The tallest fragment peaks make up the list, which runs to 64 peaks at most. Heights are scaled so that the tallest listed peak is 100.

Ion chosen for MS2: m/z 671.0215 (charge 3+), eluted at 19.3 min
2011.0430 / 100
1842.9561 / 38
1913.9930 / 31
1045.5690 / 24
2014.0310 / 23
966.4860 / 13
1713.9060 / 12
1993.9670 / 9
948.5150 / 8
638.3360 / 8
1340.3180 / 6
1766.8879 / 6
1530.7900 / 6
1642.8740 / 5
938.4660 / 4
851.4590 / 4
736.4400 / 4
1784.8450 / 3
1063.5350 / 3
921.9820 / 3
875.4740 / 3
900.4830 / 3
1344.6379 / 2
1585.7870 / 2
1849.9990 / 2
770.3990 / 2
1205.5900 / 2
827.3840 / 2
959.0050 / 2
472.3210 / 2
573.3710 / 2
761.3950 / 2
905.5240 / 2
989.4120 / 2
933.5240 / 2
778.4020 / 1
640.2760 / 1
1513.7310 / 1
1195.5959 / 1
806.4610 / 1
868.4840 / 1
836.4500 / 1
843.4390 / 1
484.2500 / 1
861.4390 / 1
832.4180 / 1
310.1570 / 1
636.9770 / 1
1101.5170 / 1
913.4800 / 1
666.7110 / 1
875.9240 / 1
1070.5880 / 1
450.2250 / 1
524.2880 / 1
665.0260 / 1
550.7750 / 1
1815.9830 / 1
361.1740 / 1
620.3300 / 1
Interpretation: PAEALRPAC[Carbamidomethyl]PPDYTLALR
Reliability: 0.99
Modifications: carbamidomethylation on C9 | Formula: C89H143N25O26S | Monoisotopic mass: 2010.0357 Da | Precursor error: +3.5 ppm | Matched intensity: 68% | Bond coverage: 11 of 17 | Source protein: Neuroligin-2 (Nlgn2, Q69ZK9) | Protein positions: 758-775 | Protein's organism: Mus musculus
Assigned peaks: y4 at 472.3210, y5 at 573.3710, y6 at 736.4400, b8 at 806.4610, y7 at 851.4590, y16++ at 921.9820, y8 at 948.5150, b9 at 966.4860, y9 at 1045.5690, b10 at 1063.5350, y10 at 1205.5900, y14 at 1642.8740, y15 at 1713.9060, y16 at 1842.9561, y17 at 1913.9930, precursor at 2011.0430

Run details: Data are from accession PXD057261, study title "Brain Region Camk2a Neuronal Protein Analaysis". The sample derives from Mus musculus. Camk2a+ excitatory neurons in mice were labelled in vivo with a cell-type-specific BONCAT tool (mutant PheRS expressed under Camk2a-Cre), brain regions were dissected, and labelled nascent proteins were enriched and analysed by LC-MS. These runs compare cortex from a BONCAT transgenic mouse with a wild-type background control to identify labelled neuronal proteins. The sample: extract: BONCAT-labelled protein enrichment (DBCO beads). Proteins were subjected to digestion with trypsin. Measurements were performed with timsTOF Pro as the instrument.